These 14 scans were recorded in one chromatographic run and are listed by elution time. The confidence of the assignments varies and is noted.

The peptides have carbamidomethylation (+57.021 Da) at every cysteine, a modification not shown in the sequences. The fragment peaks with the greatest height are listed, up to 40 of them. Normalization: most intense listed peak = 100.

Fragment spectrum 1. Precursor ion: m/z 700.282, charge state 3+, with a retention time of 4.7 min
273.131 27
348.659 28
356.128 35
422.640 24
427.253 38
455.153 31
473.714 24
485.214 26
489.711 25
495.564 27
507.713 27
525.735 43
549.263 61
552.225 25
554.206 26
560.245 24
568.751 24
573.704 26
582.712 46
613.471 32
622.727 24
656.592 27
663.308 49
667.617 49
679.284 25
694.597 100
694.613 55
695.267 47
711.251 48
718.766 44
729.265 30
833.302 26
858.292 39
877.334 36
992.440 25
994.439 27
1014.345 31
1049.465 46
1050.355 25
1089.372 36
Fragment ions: y(5) 549.26, y(6) +N 663.31, y(10) 992.44, y(11) +G 1049.47, y(12)(2+) +S 568.75, b(7) 729.27, b(10) +M(+15.99)SS 1050.36, b(12)(2+) +GG 582.71, b(15)(2+) +GNT 718.77, y(12)-17(2+) 560.25, b(7)-18 711.25, b(7)-18(2+) 356.13, b(8)-18 858.29, b(11)-18 1089.37, b(12)-18(2+) 573.70, prec-98(3+) 667.62, prec-17(3+) 694.60
Best candidate: KMS(+79.97)GGSTM(+15.99)SSGGGNTNNSNSK
Confidence in the match: 0.55
Other contenders: KMSGGS(+79.97)TM(+15.99)SSGGGNTNNSNSK, 0.25; KM(+15.99)S(+79.97)GGSTMSSGGGNTNNSNSK, 0.05; none of these, 0.15
Source protein: LIM domain-binding protein 1 (LDB1, Q86U70)
Position in protein: 300-320

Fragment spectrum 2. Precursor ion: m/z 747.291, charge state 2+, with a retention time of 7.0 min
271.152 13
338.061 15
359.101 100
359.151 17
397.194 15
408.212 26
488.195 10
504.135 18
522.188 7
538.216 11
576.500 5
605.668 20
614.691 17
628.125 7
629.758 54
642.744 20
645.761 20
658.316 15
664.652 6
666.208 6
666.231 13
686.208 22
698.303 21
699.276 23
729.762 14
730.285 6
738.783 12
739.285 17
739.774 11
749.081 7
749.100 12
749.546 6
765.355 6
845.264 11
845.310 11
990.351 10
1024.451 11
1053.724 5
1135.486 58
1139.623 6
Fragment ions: y(2) +PY(+79.97) 359.10, b(3) +RGG 271.15, b(4) +H 408.21, b(9) 1135.49, b(8)-17 990.35, prec-98(2+) 698.30, prec-17(2+) 738.78, prec-17(2+) 13C 739.29
Best candidate: RGGHQNNY(+79.97)KPY(+79.97)
Confidence in the match: 0.90
Intensity explained: 37%
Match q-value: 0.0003
Source protein: Heterogeneous nuclear ribonucleoprotein A/B (HNRNPAB, Q99729)
Position in protein: 322-332
Order taken from the database: R1-G3, Q5-K9, P10-Y11

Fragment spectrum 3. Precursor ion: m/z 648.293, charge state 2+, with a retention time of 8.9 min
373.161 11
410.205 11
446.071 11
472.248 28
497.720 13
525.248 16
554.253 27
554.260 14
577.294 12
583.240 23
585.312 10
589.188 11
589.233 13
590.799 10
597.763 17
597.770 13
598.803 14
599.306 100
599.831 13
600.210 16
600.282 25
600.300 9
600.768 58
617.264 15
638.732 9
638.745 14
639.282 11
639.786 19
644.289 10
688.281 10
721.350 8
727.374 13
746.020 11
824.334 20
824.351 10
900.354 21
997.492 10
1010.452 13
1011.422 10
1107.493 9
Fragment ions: y(4) 472.25, y(9) 1010.45, y(10) +P 1107.49, y(10)(2+) 554.25, y(11)(2+) +S 597.77, b(8) 824.33, prec-98(2+) 599.31, prec-18(2+) 639.28, prec-17(2+) 639.79
Best candidate: TSPGGRTS(+79.97)PEAR
Confidence in the match: 0.80
Other contenders: TSPGGRT(+79.97)SPEAR, 0.10
Source protein: Protein bicaudal D homolog 2 (BICD2, Q8TD16)
Position in protein: 567-578

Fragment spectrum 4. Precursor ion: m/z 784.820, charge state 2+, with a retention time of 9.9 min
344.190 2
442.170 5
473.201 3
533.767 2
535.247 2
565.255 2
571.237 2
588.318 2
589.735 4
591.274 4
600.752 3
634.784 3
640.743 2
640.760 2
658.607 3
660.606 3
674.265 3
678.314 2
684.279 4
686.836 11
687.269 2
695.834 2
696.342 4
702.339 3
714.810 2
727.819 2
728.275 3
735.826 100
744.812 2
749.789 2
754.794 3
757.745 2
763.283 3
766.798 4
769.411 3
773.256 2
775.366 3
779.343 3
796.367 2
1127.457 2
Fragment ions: y(3) +S(+79.97)QK 442.17, y(6) +PTR 796.37, y(9)(2+) +SQS(+79.97) 589.74, b(7) 773.26, b(10) +PTR 1127.46, y(3)-98 344.19, y(6)-17 779.34, y(10)-98(2+) 591.27, y(11)-98(2+) 634.78, prec-98(2+) 735.83
Best candidate: AMSTSQS(+79.97)PTRS(+79.97)QK
Confidence in the match: 0.45
Other contenders: AMSTS(+79.97)QSPTRS(+79.97)QK, 0.40; none of these, 0.15
Source protein: Zinc finger protein with KRAB and SCAN domains 8 (ZKSCAN8, Q15776)
Position in protein: 187-199

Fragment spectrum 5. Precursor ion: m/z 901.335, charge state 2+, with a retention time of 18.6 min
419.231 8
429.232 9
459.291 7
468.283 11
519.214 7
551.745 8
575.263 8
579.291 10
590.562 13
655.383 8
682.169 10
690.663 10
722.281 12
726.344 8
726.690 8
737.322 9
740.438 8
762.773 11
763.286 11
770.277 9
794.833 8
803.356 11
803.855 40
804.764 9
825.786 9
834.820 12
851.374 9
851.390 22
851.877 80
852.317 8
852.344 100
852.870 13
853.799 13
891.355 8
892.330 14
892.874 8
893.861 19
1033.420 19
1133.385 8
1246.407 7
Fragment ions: y(12)(2+) 762.77, b(10) 1246.41, b(9)-98 1033.42, prec-98(2+) 852.34, prec-18(2+) 892.33
Best candidate: YNLDAS(+79.97)EEEDS(+79.97)NKK
Confidence in the match: 0.50
Other contenders: Y(+79.97)NLDASEEEDS(+79.97)NKK, 0.05; none of these, 0.45

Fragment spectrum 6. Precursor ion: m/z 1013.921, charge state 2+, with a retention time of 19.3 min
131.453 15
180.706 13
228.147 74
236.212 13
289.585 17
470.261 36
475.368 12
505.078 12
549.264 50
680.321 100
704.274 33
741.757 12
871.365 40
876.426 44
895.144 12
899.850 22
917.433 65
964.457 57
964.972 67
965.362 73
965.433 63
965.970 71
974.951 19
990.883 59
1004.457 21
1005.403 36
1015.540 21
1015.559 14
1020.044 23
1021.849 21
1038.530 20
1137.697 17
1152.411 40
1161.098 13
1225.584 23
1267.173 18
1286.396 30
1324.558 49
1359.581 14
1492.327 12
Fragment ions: y(5) 549.26, b(2) +RA 228.15, b(6) 704.27, b(10) 1152.41, y(13)-98 1225.58, prec-17(2+) 1005.40
Best candidate: RAS(+79.97)PPDPS(+79.97)PSPSAASASER
Confidence in the match: 0.40
Other contenders: RAS(+79.97)PPDPSPS(+79.97)PSAASASER, 0.15; none of these, 0.45

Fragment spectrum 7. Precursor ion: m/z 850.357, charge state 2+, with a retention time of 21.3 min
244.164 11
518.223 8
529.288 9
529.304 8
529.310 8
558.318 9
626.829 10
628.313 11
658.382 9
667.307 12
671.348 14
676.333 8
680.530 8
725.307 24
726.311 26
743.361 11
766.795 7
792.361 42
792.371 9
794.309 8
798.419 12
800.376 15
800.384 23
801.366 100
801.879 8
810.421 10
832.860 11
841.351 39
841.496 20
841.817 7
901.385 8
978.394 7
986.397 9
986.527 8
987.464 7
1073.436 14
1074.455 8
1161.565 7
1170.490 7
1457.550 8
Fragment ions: y(2) +PK 244.16, y(5) +PTS 529.30, y(8) +KYS(+79.97) 987.46, y(12)(2+) 725.31, b(7) 841.35, y(9)-98 986.53, b(5)-98 518.22, b(7)-98 743.36, b(8)-18 986.40, b(9)-98 1073.44, b(10)-98 1170.49, prec-98(2+) 801.37
Best candidate: YSPTS(+79.97)PKYS(+79.97)PTSPK
Confidence in the match: 0.75
Other contenders: YSPT(+79.97)SPKYS(+79.97)PTSPK, 0.10; none of these, 0.15
Source protein: DNA-directed RNA polymerase II subunit RPB1 (POLR2A, P24928)
Position in protein: 1860-1873

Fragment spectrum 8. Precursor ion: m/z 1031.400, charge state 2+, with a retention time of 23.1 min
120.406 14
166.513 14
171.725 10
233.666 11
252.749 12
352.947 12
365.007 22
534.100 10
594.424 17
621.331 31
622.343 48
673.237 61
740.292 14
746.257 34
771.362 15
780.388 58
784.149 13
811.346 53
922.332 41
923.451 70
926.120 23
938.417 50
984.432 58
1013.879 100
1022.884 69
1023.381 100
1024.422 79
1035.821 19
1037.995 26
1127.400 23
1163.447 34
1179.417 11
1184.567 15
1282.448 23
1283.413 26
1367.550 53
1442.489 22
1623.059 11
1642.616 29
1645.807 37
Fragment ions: y(9) 938.42, y(12) +SVY(+79.97) 1367.55, y(14) +CD 1642.62, y(16)(2+) +NS 922.33, b(11) 1282.45, b(12) +C 1442.49, y(10)-18 1163.45, prec-17(2+) 1022.88, prec-17(2+) 13C 1023.38
Best candidate: FANSCDSVY(+79.97)SACTDGTVK
Confidence in the match: 0.90
Intensity explained: 31%
Source protein: WD repeat-containing protein 89 (WDR89, Q96FK6)
Position in protein: 78-95
Order taken from the database: F1-A2, N3-S4, C5-D6, S7-Y9, S10-A11, T13-K18

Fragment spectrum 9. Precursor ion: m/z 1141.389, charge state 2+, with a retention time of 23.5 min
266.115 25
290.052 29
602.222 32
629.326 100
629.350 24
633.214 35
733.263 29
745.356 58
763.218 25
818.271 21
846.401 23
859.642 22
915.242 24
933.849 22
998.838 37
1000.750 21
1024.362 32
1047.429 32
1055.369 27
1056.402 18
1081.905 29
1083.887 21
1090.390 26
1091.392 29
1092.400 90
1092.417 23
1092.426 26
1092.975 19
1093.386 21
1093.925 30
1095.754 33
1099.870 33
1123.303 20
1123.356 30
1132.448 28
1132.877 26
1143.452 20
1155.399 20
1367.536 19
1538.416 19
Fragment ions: y(6) 629.33, y(12) 1367.54, b(5) 633.21, b(7) +S(+79.97)D 915.24, b(12) 1538.42, y(13)-17(2+) 733.26, prec-98(2+) 1092.40, prec-17(2+) 1132.88
Best candidate: TWDDDS(+79.97)DPES(+79.97)ETDPDAQAK
Confidence in the match: 0.25
Other contenders: TWDDDS(+79.97)DPESET(+79.97)DPDAQAK, 0.20; T(+79.97)WDDDSDPES(+79.97)ETDPDAQAK, 0.10; T(+79.97)WDDDSDPESET(+79.97)DPDAQAK, 0.05; none of these, 0.40

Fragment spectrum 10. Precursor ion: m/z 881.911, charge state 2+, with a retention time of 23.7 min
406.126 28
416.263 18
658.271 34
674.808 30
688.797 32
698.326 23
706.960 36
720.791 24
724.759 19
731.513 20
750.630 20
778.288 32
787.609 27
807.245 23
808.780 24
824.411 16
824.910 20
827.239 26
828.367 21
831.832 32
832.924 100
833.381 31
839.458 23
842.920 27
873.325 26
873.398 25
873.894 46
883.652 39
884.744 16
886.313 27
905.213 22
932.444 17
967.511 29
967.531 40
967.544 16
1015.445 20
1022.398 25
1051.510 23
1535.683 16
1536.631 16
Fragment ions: y(4) 416.26, y(9) 967.53, y(14) 1535.68, b(9) 1022.40, b(7)-98 698.33, b(7)-18 778.29, prec-98(2+) 832.92, prec-17(2+) 873.40, prec-17(2+) 13C 873.89
Best candidate: ARQEGSS(+79.97)PEPVEGLAR
Confidence in the match: 0.80
Other contenders: ARQEGS(+79.97)SPEPVEGLAR, 0.10
Source protein: Bcl-2-binding component 3, isoforms 1/2 (BBC3, Q9BXH1)
Position in protein: 4-19

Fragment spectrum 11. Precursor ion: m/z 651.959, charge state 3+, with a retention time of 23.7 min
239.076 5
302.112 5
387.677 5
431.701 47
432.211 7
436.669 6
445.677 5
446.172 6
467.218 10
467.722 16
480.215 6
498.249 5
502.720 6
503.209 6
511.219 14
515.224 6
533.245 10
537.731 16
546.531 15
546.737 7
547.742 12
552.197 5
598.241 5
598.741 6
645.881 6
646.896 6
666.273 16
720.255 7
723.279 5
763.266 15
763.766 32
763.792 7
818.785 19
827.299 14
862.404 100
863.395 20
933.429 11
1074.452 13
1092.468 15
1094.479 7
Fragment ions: y(4) 480.22, y(6) +GE 666.27, y(8)(2+) +PV 431.70, y(9) +A 933.43, y(9)(2+) 467.22, b(8)(2+) 511.22, b(9) +A 1092.47, b(9)(2+) 546.74, b(7)-18(2+) 445.68, b(9)-18 1074.45, b(9)-18(2+) 537.73
Best candidate: EERS(+79.97)PQTLAPVGEDAM(+15.99)K
Confidence in the match: 0.80
Other contenders: EERSPQT(+79.97)LAPVGEDAM(+15.99)K, 0.10
Source protein: Symplekin (SYMPK, Q92797)
Position in protein: 1240-1256

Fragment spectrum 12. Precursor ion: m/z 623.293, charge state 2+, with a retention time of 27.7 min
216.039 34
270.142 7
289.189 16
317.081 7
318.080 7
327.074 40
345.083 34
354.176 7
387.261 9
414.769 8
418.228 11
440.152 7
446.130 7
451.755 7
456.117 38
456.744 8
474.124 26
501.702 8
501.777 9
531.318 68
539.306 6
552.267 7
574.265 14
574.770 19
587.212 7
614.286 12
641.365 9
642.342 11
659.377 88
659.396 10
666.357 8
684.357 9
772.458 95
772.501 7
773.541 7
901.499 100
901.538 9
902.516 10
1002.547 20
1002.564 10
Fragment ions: y(3) +AAK 289.19, y(4) +E 418.23, y(5) +L 531.32, y(6) +Q 659.38, y(7) +L 772.46, y(8) +E 901.50, y(9) +T 1002.55, y(9)(2+) 501.78, b(2) +Y(+79.97)T 345.08, b(3) +E 474.12, b(4) +L 587.21, y(6)-18 641.37, y(6)-17 642.34, b(2)-18 327.07, b(3)-18 456.12, a(1) 216.04, a(3) 446.13, prec-18(2+) 614.29
Best candidate: Y(+79.97)TELQLEAAK
Confidence in the match: 0.99
Intensity explained: 77%
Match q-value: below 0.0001
Source protein: RNA-binding protein 26 (RBM26, Q5T8P6)
Position in protein: 838-847
Order taken from the database: A8-K10

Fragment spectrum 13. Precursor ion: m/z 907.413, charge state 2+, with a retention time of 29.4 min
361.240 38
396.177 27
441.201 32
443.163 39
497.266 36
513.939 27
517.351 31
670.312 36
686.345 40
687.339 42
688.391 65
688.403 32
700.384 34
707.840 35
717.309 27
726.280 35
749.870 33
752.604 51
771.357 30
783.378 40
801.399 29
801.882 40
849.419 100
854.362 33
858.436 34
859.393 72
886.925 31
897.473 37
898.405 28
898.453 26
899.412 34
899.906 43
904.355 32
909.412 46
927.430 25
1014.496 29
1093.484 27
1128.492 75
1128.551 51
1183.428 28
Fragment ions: y(3) +LTK 361.24, y(7) 688.40, y(11) 1128.49, b(6) 686.35, b(11) 1183.43, y(16)-98(2+) 801.88, b(4)-18 441.20, prec-98(2+) 858.44, prec-18(2+) 898.41
Best candidate: LSEENIDS(+79.97)SAGNGVLTK
Confidence in the match: 0.50
Other contenders: LSEENIDSS(+79.97)AGNGVLTK, 0.40
Source protein: RAB11-binding protein RELCH (RELCH, Q9P260)
Position in protein: 888-904

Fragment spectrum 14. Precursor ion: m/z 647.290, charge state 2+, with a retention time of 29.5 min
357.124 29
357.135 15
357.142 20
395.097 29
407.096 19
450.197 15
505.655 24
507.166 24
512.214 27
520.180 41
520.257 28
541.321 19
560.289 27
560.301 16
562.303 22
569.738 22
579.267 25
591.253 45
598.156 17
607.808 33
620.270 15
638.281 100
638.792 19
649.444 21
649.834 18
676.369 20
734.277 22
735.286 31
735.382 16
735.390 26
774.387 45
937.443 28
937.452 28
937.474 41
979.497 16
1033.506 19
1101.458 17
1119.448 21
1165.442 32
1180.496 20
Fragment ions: y(4) 560.29, y(6) +VD 774.39, y(7) +Y 937.45, y(8) +Y(+79.97) 1180.50, b(2) +IY(+79.97) 357.12, b(3) +Y 520.18, b(5) +VD 734.28, b(8) +HFT 1119.45, b(8)-18 1101.46, prec-18(2+) 638.28
Best candidate: IY(+79.97)YVDHFTR
Confidence in the match: 0.99
Intensity explained: 33%
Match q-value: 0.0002
Source protein: E3 ubiquitin-protein ligase Itchy homolog (ITCH, Q96J02)
Position in protein: 374-382
Order taken from the database: V4-D5, H6-T8

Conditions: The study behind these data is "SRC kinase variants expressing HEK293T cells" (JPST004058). Species: Homo sapiens. Experimental condition: strain: HEK293T; material: cell lysate; extract: TiO2 phosphopeptide enrichment. The proteins underwent trypsin digestion.